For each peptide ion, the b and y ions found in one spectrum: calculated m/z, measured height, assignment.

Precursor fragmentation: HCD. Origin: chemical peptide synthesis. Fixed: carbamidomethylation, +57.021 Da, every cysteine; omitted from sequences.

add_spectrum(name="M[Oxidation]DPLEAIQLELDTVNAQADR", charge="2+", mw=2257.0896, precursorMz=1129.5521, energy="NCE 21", msms=[(1472.734, 100, "y13"), (998.521, 99, "y18++"), (786.370, 97, "b7"), (674.322, 93, "y6"), (1231.591, 88, "y11"), (1102.549, 75, "y10"), (1344.675, 66, "y12"), (1156.555, 65, "b10"), (1027.513, 62, "b9"), (989.465, 60, "y9"), (1585.818, 56, "y14"), (673.286, 54, "b6"), (914.429, 52, "b8"), (1656.855, 47, "y15"), (874.438, 47, "y8"), (602.249, 39, "b5"), (489.242, 35, "y4"), (361.183, 33, "y3"), (773.390, 29, "y7"), (1269.640, 28, "b11"), (560.279, 25, "y5"), (1384.667, 24, "b12"), (1769.863, 19, "b16"), (175.119, 18, "y1"), (1897.921, 18, "b17"), (1785.898, 13, "y16"), (1698.825, 11, "b15"), (473.206, 10, "b4")])

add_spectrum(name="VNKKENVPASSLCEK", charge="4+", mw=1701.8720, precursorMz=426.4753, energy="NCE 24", msms=[(436.186, 100, "y3"), (490.780, 49, "b9++"), (549.270, 47, "y4"), (406.735, 38, "b7++"), (636.302, 33, "y5"), (577.812, 14, "b11++"), (455.261, 14, "b8++"), (723.334, 14, "y6"), (534.296, 13, "b10++"), (214.119, 10, "b2"), (147.113, 8, "y1"), (318.655, 8, "y5++"), (812.462, 7, "b7"), (276.155, 7, "y2"), (275.139, 7, "y4++"), (599.351, 6, "b5"), (713.394, 5, "b6"), (218.597, 4, "y3++"), (357.201, 3, "b6++")])

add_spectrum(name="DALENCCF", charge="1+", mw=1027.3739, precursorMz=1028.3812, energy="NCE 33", msms=[(326.117, 100, "y2"), (300.155, 68, "b3"), (486.148, 57, "y3"), (187.071, 45, "b2"), (429.198, 37, "b4"), (543.241, 28, "b5"), (703.272, 26, "b6"), (600.190, 13, "y4"), (166.086, 5, "y1"), (842.317, 2, "y6")])

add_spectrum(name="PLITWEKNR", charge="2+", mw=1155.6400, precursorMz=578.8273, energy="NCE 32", msms=[(211.144, 100, "b2"), (833.426, 87, "y6"), (946.510, 63, "y7"), (732.379, 36, "y5"), (473.759, 21, "y7++"), (546.299, 18, "y4"), (324.228, 15, "b3"), (1059.595, 15, "y8"), (530.301, 13, "y8++"), (417.257, 9, "y3"), (417.217, 9, "y6++"), (175.119, 7, "y1"), (425.276, 6, "b4"), (366.693, 6, "y5++"), (289.162, 5, "y2"), (740.398, 1, "b6"), (611.355, 1, "b5"), (868.493, 1, "b7"), (982.536, 1, "b8")])